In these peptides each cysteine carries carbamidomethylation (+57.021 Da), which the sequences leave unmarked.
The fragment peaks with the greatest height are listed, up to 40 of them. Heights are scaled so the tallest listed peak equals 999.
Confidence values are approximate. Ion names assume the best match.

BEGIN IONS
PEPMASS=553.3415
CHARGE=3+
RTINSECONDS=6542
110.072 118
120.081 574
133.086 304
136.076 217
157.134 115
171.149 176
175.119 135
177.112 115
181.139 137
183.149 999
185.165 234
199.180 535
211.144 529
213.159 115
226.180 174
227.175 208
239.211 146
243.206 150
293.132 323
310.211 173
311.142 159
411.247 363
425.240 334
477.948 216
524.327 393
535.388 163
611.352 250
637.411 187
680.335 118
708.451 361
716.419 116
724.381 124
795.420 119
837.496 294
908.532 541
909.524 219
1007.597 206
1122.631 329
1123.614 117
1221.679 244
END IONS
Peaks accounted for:
- 110.072: imm H
- 175.119: y1
- 183.149: int(LP-CO)
- 185.165: int(IV-CO)
- 199.180: a2
- 211.144: int(LP)
- 213.159: int(IV)
- 227.175: b2
- 310.211: int(PIV)
- 411.247: y3
- 425.240: int(PIVD)
- 477.948: y13+++
- 524.327: y4
- 611.352: y11++
- 637.411: y5
- 708.451: y6
- 716.419: y13++
- 837.496: y7
- 908.532: y8
- 1007.597: y9
- 1122.631: y10
Call: LLPIVDVAEALLHVR (prob. 90%)
Mods: none
Calculated monoisotopic mass: 1656.9927 Da
Mass error: +6.0 ppm
Matched intensity: 64%
Protein match: Integrator complex subunit 2 (INTS2, Q9H0H0)

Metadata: The origin of the sample is Homo sapiens. These are HCD spectra.